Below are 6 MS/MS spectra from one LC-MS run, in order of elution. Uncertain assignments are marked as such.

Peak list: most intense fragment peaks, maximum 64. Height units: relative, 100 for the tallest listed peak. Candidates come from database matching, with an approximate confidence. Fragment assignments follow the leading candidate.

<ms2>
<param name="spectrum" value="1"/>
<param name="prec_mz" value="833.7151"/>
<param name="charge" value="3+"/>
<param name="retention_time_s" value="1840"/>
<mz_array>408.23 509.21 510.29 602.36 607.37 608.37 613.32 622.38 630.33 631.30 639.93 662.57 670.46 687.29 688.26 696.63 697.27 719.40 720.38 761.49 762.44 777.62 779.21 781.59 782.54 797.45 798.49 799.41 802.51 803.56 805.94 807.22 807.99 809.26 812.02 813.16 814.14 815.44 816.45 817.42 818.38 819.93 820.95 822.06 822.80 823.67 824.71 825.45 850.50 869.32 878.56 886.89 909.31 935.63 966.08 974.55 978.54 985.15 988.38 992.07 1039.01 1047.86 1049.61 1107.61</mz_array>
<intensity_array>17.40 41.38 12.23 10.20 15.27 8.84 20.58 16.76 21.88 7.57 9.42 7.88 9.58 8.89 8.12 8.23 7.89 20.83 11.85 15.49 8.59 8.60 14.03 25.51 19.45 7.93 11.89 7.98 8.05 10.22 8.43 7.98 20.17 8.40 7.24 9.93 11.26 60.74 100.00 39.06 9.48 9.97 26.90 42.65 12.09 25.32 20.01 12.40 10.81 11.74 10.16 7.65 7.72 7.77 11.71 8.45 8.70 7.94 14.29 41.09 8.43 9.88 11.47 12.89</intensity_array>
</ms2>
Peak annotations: y17^2 at 696.63, b14^2 at 697.27, y9 at 820.95, y19^2 at 825.45, y12 at 992.07
Proposed sequence: ASGIEGHVVQEGNN[+0.9840]GGGGGGSTGLGSDK
Conf.: likely
Lower-ranked matches: ASGIEGHVVQEGN[+0.9840]NGGGGGGSTGLGSDK (long shot)

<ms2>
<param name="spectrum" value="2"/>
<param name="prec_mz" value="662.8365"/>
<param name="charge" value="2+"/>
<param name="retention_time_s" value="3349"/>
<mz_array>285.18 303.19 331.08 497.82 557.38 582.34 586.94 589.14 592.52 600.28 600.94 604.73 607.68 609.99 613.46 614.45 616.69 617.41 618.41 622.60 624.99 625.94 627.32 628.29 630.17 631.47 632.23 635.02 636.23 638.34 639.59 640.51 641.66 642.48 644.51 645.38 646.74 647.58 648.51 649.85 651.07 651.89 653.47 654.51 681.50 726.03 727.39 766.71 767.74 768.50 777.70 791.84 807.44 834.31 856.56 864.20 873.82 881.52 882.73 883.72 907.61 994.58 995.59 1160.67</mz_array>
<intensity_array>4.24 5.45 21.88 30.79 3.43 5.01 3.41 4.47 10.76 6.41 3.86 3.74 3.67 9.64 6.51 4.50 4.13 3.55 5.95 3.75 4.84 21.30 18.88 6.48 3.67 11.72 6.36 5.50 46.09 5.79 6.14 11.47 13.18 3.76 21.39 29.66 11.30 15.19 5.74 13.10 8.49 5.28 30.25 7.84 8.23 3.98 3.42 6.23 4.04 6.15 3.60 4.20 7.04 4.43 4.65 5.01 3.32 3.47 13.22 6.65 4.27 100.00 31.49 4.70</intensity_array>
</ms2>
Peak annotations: none made
Proposed sequence: none found

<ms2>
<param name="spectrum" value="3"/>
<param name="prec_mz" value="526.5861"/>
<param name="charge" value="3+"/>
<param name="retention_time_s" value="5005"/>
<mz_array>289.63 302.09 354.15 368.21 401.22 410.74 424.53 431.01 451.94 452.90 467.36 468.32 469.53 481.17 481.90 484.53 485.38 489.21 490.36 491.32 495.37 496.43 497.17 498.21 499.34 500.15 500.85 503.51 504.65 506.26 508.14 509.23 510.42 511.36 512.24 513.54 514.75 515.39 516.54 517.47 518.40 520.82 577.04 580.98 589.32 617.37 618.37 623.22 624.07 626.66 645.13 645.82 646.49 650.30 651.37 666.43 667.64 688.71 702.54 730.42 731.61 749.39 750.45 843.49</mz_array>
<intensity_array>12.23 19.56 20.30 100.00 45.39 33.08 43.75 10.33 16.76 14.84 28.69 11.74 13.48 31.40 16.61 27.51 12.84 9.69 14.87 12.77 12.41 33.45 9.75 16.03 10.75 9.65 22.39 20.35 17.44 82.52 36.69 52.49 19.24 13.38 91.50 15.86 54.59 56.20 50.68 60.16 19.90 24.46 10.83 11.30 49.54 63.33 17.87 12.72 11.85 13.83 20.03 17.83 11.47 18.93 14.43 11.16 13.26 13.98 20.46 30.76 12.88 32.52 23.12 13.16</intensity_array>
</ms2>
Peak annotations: b6^2 at 368.21, y3 at 401.22, b7^2 at 424.53, b8^2 at 481.17, b4 at 497.17, y8^2 at 506.26, precursor-18^3 at 520.82, y10^2 at 577.04, b10^2 at 589.32, y5 at 617.37, y5 13C at 618.37, b11^2 or y11^2 at 645.82, b12^2 at 702.54, y6 at 730.42, y6 13C at 731.61, y7 at 843.49
Proposed sequence: C[+57.0215]QHAAEIITDLLR + a calcium ion in place of two protons (+37.947 Da) (site open)
Conf.: very likely

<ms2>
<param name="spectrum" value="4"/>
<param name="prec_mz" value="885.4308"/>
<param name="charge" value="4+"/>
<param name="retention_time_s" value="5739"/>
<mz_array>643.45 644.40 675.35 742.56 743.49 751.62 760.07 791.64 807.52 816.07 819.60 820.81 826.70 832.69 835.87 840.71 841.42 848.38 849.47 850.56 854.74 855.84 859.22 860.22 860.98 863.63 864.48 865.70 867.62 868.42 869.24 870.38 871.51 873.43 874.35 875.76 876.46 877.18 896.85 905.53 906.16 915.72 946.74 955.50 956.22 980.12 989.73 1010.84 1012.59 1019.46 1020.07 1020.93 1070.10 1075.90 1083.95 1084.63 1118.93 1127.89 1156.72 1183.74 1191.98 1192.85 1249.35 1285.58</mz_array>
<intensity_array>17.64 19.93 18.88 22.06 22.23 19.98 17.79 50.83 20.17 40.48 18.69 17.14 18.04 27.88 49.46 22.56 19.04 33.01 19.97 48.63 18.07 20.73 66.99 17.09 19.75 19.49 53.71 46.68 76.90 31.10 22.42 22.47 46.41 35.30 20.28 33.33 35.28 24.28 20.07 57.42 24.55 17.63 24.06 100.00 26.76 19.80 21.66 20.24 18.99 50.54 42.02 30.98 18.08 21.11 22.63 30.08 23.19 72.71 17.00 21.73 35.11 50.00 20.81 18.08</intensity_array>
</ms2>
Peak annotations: b11^2 at 643.45, b5 at 644.40, y6 at 675.35, b6 at 743.49, b13^2 at 751.62, y14^2 at 791.64, b14^2 at 816.07, y15^2 at 848.38, b7 at 871.51, y16^2 at 905.53, y18^2 at 1019.46, y19^2 at 1083.95, y20^2 at 1127.89, b10 at 1156.72, y21^2 at 1191.98, b11 at 1285.58
Proposed sequence: KEEQEVQATLESEEVDLNAGLH[+57.0215]GNWTLENAK
Conf.: toss-up
Lower-ranked matches: KEEQEVQATLESEEVD[+57.0215]LNAGLHGNWTLENAK (long shot)

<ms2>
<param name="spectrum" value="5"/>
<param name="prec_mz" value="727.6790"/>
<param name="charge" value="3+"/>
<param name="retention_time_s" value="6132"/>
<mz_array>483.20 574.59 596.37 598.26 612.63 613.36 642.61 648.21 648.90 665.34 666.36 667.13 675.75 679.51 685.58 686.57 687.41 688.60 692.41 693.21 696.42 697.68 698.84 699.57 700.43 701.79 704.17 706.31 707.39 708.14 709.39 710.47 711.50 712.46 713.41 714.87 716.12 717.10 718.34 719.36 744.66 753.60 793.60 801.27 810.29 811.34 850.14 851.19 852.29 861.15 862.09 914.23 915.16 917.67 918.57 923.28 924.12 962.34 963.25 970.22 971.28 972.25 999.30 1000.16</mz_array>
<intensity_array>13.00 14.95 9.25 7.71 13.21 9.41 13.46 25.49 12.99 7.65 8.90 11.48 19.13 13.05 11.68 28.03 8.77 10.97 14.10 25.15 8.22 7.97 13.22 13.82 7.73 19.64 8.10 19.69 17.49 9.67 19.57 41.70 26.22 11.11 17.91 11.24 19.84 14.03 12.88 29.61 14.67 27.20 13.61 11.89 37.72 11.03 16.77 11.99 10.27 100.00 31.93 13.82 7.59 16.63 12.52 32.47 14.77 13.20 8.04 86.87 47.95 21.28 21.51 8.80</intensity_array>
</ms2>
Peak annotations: y5 at 483.20, y6 at 596.37, b12^2 at 686.57, y8 at 810.29, y8 13C at 811.34, b15^2 at 850.14, y16^2 at 861.15, y17^2 at 917.67, y18^2 at 999.30
Proposed sequence: SPYLPAEEDALFVDLPGGPR + a calcium ion in place of two protons (+37.947 Da) (site open)
Conf.: toss-up

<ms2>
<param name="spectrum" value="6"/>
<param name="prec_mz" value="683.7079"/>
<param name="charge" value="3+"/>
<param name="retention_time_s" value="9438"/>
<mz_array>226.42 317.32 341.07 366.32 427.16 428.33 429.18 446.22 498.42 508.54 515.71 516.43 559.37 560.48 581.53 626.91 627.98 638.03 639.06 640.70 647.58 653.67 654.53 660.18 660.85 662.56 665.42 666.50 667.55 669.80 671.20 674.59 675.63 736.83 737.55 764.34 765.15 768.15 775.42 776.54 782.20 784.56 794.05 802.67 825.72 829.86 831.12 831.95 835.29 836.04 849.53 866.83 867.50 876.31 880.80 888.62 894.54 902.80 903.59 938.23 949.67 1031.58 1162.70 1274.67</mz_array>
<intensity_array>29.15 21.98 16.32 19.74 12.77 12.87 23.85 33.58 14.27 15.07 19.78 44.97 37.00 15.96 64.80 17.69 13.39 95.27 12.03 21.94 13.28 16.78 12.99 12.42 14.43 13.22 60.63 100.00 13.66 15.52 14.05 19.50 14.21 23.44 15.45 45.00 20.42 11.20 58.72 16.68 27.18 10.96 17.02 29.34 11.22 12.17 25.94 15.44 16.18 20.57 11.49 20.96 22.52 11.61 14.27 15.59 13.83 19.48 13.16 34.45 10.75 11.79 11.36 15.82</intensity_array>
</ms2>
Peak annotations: y3 at 317.32, b3-18 at 427.16, y4-18 or b3-17 at 428.33, y4-17 at 429.18, y4 at 446.22, y5 at 559.37, y5 13C at 560.48, b9^2 at 581.53, b10^2 at 638.03, y7 at 775.42, y7 13C at 776.54, b6 at 784.56, b13^2 at 802.67, y8 at 888.62, b15^2 at 902.80, b16^2 at 938.23, b10 at 1274.67
Proposed sequence: [+57.0215]-NC[+57.0215]LLLLTYLISELEAAR
Conf.: toss-up

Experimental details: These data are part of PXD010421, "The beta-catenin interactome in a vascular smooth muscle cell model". The origin of the sample is Rattus norvegicus. Sample details: strain: A10 (ATCC CRL-1476); material: aortic vascular smooth muscle cells; medium: high glucose DMEM with 10% fetal bovine serum; treatment: anti-beta-catenin antibody pull-down; extract: immunoprecipitate eluate. Proteins were subjected to digestion with trypsin. Recorded with CID fragmentation (instrument: LTQ Orbitrap Elite). Expect fragment mass errors of up to 0.5 m/z.